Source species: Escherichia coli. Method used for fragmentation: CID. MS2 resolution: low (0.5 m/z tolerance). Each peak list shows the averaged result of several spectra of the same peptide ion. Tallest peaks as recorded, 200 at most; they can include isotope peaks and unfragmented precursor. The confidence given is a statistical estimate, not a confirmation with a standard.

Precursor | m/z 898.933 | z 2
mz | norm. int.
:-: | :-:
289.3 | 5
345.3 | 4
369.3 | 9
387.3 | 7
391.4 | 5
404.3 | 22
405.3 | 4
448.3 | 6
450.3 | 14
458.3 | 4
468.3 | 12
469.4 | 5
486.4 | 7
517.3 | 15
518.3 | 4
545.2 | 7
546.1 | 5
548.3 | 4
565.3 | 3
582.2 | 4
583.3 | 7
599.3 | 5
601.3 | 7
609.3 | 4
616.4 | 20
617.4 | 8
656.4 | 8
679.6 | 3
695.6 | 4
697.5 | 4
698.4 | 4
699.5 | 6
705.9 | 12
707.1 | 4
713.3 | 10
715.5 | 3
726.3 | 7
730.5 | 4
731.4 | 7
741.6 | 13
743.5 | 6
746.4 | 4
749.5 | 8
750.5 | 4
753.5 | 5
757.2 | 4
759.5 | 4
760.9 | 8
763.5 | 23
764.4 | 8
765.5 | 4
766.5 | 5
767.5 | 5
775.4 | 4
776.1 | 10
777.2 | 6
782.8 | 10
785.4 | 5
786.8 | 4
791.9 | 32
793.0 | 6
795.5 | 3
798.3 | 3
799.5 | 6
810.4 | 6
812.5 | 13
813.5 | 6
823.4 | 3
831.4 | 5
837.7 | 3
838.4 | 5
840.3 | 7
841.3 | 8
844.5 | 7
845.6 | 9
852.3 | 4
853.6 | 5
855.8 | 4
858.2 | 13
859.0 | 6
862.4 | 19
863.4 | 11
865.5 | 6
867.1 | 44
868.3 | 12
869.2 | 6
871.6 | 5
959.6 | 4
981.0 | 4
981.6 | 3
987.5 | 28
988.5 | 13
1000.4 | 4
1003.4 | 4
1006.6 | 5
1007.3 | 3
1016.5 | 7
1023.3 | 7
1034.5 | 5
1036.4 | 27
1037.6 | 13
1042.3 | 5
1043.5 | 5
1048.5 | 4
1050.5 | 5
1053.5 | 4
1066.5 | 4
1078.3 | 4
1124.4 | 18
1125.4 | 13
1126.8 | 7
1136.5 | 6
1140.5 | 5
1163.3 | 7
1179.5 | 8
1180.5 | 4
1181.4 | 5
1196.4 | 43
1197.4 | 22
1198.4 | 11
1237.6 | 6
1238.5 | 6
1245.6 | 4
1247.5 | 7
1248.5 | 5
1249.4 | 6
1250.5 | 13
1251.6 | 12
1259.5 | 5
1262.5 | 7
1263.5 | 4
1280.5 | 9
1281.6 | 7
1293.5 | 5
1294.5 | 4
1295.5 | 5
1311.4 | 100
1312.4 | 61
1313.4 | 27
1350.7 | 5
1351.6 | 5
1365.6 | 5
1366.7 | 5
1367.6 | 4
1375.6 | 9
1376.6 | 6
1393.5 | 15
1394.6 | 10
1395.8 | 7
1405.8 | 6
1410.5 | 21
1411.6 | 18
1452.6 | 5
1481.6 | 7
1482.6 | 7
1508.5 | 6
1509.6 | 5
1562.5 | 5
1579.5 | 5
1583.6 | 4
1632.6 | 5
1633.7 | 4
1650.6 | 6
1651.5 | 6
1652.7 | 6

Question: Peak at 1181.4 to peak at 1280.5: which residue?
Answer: Subtraction gives 99.1, which matches the residue mass of valine (V) (99.1).

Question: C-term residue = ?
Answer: The residue is lysine (K).

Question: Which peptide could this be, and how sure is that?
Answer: TLTAVDC(cam)C(cam)LM(ox)VIDAAK
Reliability: 99%
Other candidates: -

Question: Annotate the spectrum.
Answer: b4-H2O at 369.3; y4 at 404.3; y4 isotope at 405.3; b5-H2O at 468.3; b5-H2O isotope at 469.4; y5 at 517.3; y5 isotope at 518.3; b6-H2O at 583.3; b6 at 601.3; y6 at 616.4; y6 isotope at 617.4; y12^2+ at 705.9; y13^2+ at 741.6; y7 at 763.5; y7 isotope at 764.4; y14-H2O^2+ at 782.8; y14^2+ at 791.9; b9 at 1034.5; y9 at 1036.4; y9 isotope at 1037.6; b10-H2O at 1163.3; y10-NH3 at 1179.5; y10-NH3 isotope at 1180.5; b10 at 1181.4; y10 at 1196.4; y10 isotope at 1197.4; b11-H2O at 1262.5; b11-H2O isotope at 1263.5; b11 at 1280.5; b11 isotope at 1281.6; y11-H2O at 1293.5; y11 at 1311.4; y11 isotope at 1312.4; b12-H2O at 1375.6; b12-H2O isotope at 1376.6; b12 at 1393.5; b12 isotope at 1394.6; y12 at 1410.5; y12 isotope at 1411.6; y13 at 1481.6; y13 isotope at 1482.6; b13 at 1508.5; b13 isotope at 1509.6; b14 at 1579.5; b15-H2O at 1632.6; b15-H2O isotope at 1633.7; b15 at 1650.6; b15 isotope at 1651.5